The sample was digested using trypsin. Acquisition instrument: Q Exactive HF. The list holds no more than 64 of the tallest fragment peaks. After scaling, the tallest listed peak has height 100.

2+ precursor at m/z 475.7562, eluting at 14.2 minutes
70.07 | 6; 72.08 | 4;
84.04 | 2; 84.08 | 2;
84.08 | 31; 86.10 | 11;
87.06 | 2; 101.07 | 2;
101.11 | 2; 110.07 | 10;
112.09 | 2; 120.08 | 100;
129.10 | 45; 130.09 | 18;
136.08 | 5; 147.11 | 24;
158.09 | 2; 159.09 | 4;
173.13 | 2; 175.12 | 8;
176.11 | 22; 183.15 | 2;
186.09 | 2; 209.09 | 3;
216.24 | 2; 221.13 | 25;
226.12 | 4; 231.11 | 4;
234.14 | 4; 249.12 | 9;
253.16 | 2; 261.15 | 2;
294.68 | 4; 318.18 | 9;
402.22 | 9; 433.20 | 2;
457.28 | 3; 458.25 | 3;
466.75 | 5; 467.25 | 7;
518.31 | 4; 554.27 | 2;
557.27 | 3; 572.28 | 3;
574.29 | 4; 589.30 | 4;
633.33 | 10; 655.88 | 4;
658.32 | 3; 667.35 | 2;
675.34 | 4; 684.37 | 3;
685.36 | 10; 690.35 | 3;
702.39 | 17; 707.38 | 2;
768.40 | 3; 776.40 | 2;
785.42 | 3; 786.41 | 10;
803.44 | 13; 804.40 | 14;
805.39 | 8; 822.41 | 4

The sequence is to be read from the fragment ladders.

The 2+ precursor at m/z 475.7562 corresponds to a neutral mass of 949.498 Da.

With water plus a proton (19.018) as the starting point, the y ladder from the C-terminus reads:
y1 147.11: +128.09 = K
y2 261.15: +114.04 = N
y3 318.18: +57.03 = G
y4 433.20: +115.02 = D
y5 589.30: +156.10 = R
y6 702.39: +113.09 = L/I
y7 803.44: +101.05 = T
From the end of the y ladder to the whole peptide (MH+): 147.07 = F

Start at 1.007 (a proton) and follow the b series from the N-terminus:
b2 249.12: +248.11 = maybe F + T; order not shown
b4 518.31: +269.19 = maybe L/I + R; order not shown
b5 633.33: +115.02 = D
b6 690.35: +57.02 = G
b7 804.40: +114.05 = N
From the last b ion to the whole peptide (MH+ - H2O): 128.09 = K

FTLRDGNK matches; calculated mass 949.498 Da. The ladders do not distinguish L from I.

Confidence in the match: 99%
Interpreted peaks: 120.08 (immonium F); 129.10 (y1-H2O); 84.08 (immonium K-NH3); 221.13 (a2); 147.11 (y1); 130.09 (y1-NH3); 702.39 (y6); 804.40 (b7); 803.44 (y7); 86.10 (immonium L/I); 786.41 (y7-NH3); 685.36 (y6-NH3); 633.33 (b5); 249.12 (b2); 402.22 (y7(2+)); 318.18 (y3); 467.25 (precursor-NH3(2+)); 466.75 (precursor-H2O(2+)); 518.31 (b4); 231.11 (b2-H2O); 589.30 (y5); 690.35 (b6); 572.28 (y5-NH3); 785.42 (y7-H2O); 684.37 (y6-H2O); 433.20 (y4); 101.11 (immonium K); 112.09 (immonium R-NH3); 776.40 (a7); 261.15 (y2); 87.06 (immonium N)